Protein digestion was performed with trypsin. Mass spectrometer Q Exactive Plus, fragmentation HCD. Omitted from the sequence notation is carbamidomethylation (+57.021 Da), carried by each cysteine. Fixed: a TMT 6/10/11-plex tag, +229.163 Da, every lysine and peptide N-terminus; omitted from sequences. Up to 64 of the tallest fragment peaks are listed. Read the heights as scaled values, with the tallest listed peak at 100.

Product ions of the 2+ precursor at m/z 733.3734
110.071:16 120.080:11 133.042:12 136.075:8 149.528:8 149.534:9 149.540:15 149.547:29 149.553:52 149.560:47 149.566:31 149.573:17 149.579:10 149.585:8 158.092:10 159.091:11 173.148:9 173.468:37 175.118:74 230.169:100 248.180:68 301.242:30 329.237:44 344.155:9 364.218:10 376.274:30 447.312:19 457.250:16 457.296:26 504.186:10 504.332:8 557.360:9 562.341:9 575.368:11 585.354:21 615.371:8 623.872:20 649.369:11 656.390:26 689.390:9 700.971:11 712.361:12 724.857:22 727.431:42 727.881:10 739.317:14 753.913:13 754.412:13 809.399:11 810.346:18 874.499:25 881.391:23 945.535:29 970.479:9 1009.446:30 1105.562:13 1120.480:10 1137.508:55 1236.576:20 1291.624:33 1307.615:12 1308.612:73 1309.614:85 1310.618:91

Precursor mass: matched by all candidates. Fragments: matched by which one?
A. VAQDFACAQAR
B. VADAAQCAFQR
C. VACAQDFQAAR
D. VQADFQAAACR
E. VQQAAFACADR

Final answer: E, VQQAAFACADR. Match counts for b and y ions: 4 for A, 4 for B, 4 for C, 6 for D and 15 for E.

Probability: 0.99
Ions assigned: F immonium at 120.08, C(cam) immonium at 133.04, y1-NH3 at 158.09, y1 at 175.12, cleaved tag at 230.17, a1 at 301.24, b1 at 329.24, y3-NH3 at 344.16, b2 at 457.30, y4-NH3 at 504.19, a3 at 557.36, b3 at 585.35, b4 at 656.39, p-NH3++ at 724.86, b5 at 727.43, y6 at 739.32, y7 at 810.35, b6 at 874.50, y8 at 881.39, b7 at 945.54, y9 at 1009.45, b8 at 1105.56, y10-NH3 at 1120.48, y10 at 1137.51, b10 at 1291.62